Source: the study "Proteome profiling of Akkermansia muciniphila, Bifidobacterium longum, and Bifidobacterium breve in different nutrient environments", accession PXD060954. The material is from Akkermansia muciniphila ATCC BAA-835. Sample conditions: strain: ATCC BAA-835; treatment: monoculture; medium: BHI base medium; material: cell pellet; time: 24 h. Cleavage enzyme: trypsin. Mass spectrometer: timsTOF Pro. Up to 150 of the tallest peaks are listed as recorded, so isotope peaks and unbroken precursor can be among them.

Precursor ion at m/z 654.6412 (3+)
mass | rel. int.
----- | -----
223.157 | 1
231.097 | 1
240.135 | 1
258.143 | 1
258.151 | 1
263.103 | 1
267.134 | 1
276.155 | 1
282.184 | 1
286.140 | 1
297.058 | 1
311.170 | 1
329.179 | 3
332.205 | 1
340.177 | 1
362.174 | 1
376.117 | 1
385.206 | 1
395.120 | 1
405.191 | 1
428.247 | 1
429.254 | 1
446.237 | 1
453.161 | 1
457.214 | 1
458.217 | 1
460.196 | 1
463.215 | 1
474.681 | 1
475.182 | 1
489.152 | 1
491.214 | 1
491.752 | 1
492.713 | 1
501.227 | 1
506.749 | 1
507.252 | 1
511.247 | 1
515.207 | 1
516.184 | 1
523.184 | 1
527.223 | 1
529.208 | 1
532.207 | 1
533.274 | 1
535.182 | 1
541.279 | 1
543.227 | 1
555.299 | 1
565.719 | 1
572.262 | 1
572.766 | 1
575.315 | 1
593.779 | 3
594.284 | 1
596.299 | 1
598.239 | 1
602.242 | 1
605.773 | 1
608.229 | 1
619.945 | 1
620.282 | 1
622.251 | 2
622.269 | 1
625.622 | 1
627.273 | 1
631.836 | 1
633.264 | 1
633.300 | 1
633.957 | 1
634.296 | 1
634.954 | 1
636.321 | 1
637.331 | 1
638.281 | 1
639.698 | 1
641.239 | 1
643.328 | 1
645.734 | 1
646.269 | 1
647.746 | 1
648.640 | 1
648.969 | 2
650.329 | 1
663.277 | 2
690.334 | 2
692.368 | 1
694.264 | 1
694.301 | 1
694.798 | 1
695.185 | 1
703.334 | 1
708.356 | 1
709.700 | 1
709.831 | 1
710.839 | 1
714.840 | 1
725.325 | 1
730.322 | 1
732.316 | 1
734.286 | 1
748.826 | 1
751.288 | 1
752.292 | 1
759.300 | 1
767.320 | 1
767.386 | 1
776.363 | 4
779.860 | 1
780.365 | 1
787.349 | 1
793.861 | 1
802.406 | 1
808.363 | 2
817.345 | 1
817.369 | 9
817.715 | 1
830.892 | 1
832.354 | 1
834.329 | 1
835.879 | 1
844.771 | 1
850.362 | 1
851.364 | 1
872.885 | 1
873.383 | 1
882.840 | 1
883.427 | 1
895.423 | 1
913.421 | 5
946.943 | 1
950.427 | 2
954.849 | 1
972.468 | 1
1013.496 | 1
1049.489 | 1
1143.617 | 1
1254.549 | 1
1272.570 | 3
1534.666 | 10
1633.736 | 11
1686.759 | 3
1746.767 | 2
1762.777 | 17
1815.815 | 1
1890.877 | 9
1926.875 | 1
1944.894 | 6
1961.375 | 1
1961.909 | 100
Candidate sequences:
1. AKEVFDEMVHIEEEEK: high
Mods: none | Calculated monoisotopic mass: 1960.9088 Da | Precursor error: -3.6 ppm | Matched intensity: 78% | Bonds covered: 15 of 15 | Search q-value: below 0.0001 | Source protein: General substrate transporter (Amuc_0419, B2UNE5) | Location: 244-259 | Residues the ladder does not order: none
Ion assignments: y(2)-H2O (258.143), internal-FD (263.103), y(2) (276.155), b(3)-H2O (311.170), b(3) (329.179), internal-DEM (376.117), y(3) (405.191), b(4) (428.247), b(4) 13C (429.254), y(7)++ (457.214), internal-DEMV (475.182), internal-EVFD (491.214), y(8)++ (506.749), y(8)++ 13C (507.252), internal-FDEM (523.184), y(9)++ (572.262), y(9)++ 13C (572.766), b(5) (575.315), b(10)++ (593.779), b(10)++ 13C (594.284), prec-H2O+++ (648.640), prec-NH3+++ (648.969), y(5) (663.277), b(6) (690.334), y(11)++ (694.301), b(12)++ (714.840), y(6) (776.363), y(13)-H2O++ (808.363), y(13)++ (817.369), y(14)-H2O++ (872.885), y(14)-NH3++ (873.383), y(7) (913.421), b(8) (950.427), b(9) (1049.489), y(10)-H2O (1254.549), y(10) (1272.570), y(12) (1534.666), y(13) (1633.736), b(14) (1686.759), y(14) (1762.777), b(15) (1815.815), y(15) (1890.877), prec (1961.909)